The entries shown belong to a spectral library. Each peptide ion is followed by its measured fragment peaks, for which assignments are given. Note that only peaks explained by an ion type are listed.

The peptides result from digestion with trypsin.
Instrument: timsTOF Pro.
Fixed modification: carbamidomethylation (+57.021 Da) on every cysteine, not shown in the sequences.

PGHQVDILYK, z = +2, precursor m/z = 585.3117
317.645:31 b6^2+
365.186:24 b7-H2O^2+
420.192:32 b4
423.253:30 y3
508.271:31 y8^2+
536.338:35 y4
576.308:23 parent-H2O^2+
719.375:26 a7
747.374:100 b7
750.428:63 y6
860.449:48 b8
Certainty: very high

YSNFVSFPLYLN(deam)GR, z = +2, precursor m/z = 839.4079
262.115:12 internal NF
347.163:34 y3
348.121:7 b3-NH3
365.140:26 b3
448.216:13 internal SNFV
460.249:20 y4
484.213:20 a4
490.759:6 y8^2+
512.206:72 b4
574.808:6 y10-H2O^2+
583.282:41 a5
593.267:10 b5-H2O
594.245:11 b5-NH3
611.275:52 b5
623.305:22 y5
680.302:26 b6-H2O
681.277:7 b6-NH3
736.390:12 y6
828.355:7 b7-NH3
833.442:100 y7
845.382:11 b7
980.509:51 y8
1067.538:88 y9
1166.610:32 y10
Certainty: high

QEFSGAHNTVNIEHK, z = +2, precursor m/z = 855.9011
240.096:6 b2-H2O
284.168:16 y2
413.204:5 y3
526.294:5 y4
610.319:5 y11^2+
640.329:8 y5
727.355:7 y13^2+
739.399:14 y6
782.853:9 b14^2+
783.347:18 y14-NH3^2+
791.867:7 y14^2+
840.451:11 y7
846.901:30 parent-H2O^2+
847.398:100 parent-NH3^2+
954.475:6 y8
1071.481:6 b10
1074.543:6 y9-NH3
1091.537:8 y9
Certainty: very high

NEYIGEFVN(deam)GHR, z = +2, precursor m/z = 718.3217
244.088:31 b2
369.197:37 y3
407.152:63 b3
484.219:31 y4
583.280:19 y5
730.354:30 y6
916.418:100 y8
1029.502:44 y9
Certainty: very high